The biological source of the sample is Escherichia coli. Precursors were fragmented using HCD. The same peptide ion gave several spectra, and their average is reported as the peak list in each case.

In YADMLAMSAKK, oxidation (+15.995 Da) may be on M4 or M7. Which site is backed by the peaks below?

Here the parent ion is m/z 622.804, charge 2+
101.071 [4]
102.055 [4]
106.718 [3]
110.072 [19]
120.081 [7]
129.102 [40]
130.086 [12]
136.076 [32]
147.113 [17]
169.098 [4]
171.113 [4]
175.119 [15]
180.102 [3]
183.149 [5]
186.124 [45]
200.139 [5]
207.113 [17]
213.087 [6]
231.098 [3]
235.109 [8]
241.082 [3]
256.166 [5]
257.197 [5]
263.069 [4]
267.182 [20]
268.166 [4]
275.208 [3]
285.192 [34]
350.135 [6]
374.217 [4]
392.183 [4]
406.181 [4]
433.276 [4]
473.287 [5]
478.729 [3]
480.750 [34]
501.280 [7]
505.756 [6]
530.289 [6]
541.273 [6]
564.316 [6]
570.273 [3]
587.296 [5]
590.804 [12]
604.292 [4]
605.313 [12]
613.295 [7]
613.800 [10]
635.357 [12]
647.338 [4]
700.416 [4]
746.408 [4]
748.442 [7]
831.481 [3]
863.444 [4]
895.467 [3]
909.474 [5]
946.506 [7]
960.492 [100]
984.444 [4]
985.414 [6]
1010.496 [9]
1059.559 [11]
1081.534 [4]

The modified residue is M4: YADM[Oxidation]LAMSAKK. Putting the modification on M4 matches y5 at 564.316, y6 at 635.357 and y7 at 748.442; putting it on M7 does not.

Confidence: 99%
Fragment assignments: 129.10 is y1-18; 130.09 is y1-17; 136.08 is imm. Y; 147.11 is y1; 207.11 is a2; 235.11 is b2; 257.20 is y2-18; 275.21 is y2; 350.14 is b3; 433.28 is y4; 505.76 is y9^2; 541.27 is y10^2; 564.32 is y5; 590.80 is parent-64^2; 613.80 is parent-18^2; 635.36 is y6; 748.44 is y7; 831.48 is y8-64; 895.47 is y8; 946.51 is y9-64; 1010.50 is y9; 1081.53 is y10